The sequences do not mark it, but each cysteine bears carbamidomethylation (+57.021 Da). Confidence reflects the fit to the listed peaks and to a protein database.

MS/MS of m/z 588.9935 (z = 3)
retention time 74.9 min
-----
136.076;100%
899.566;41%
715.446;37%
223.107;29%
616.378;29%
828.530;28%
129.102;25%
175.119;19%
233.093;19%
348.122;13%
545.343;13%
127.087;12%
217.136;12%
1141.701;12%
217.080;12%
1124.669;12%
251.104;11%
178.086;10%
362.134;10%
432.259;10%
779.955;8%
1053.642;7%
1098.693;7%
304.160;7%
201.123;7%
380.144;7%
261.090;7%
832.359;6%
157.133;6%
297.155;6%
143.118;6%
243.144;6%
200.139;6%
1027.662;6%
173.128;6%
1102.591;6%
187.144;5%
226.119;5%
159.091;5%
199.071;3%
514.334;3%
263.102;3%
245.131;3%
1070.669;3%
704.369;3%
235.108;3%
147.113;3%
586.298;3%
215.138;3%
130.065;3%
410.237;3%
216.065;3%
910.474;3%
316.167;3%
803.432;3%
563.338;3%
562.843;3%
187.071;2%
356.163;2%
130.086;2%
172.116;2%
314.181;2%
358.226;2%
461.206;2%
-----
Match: YSEMIAK[Carbamyl]AIVALKER
Confidence: likely, 80%
Neutral mass: 1763.959 Da
Assignments:
ion	m/z
y1	175.119
y2	304.160
y3	432.259
y4	545.343
y5	616.378
y6	715.446
y6^2	358.226
y7	828.530
y8	899.566
y9	1070.669
y10	1141.701
b2	251.104
b3	380.144
y9-NH3	1053.642
y10-NH3	1124.669
y10-NH3^2	562.843
b2-H2O	233.093
b3-H2O	362.134
a2	223.107
internal-SE-H2O	199.071
internal-SE	217.080
internal-MI-CO	217.136
internal-AK[Carbamyl]	243.144
internal-MI	245.131
internal-EM	261.090
internal-AK[Carbamyl]A	314.181
internal-MIA	316.167
internal-SEM	348.122
internal-SEMI	461.206
immonium Y	136.076

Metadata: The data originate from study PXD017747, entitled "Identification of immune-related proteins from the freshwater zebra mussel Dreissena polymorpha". Sample organism: Dreissena polymorpha. Cleavage enzyme: trypsin. Spectrometer: Q Exactive HF.